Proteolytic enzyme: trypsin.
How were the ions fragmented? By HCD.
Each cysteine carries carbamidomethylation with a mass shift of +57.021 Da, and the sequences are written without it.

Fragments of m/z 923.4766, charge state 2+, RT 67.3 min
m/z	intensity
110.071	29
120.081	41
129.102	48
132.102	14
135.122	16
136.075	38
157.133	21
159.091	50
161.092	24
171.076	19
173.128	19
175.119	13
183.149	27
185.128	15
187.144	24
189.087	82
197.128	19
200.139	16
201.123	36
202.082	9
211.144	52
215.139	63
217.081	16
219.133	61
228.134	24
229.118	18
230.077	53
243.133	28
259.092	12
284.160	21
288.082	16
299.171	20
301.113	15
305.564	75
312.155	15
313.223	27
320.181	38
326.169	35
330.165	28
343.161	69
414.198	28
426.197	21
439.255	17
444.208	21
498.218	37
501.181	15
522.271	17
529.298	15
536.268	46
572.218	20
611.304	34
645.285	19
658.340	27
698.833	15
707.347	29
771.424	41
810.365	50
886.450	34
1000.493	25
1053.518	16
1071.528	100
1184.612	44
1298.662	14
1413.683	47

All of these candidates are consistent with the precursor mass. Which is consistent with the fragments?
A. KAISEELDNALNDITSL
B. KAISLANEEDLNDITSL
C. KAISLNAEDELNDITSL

Answer A: KAISEELDNALNDITSL.

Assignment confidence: 0.99
Explained peaks: 132.10 is y_1+; 200.14 is b_2+; 201.12 is y_2-H2O+; 219.13 is y_2+; 299.17 is NAL internal; 301.11 is DNA internal; 312.16 is ISE-H2O internal; 313.22 is b_3+; 320.18 is y_3+; 330.17 is ISE internal; 343.16 is LDN internal; 414.20 is LDNA internal; 444.21 is NDIT internal; 529.30 is b_5+; 536.27 is b_10++; 658.34 is b_6+; 698.83 is b_13-NH3++; 707.35 is b_13++; 771.42 is b_7+; 886.45 is b_8+; 1000.49 is b_9+; 1053.52 is b_10-H2O+; 1071.53 is b_10+; 1184.61 is b_11+; 1298.66 is b_12+; 1413.68 is b_13+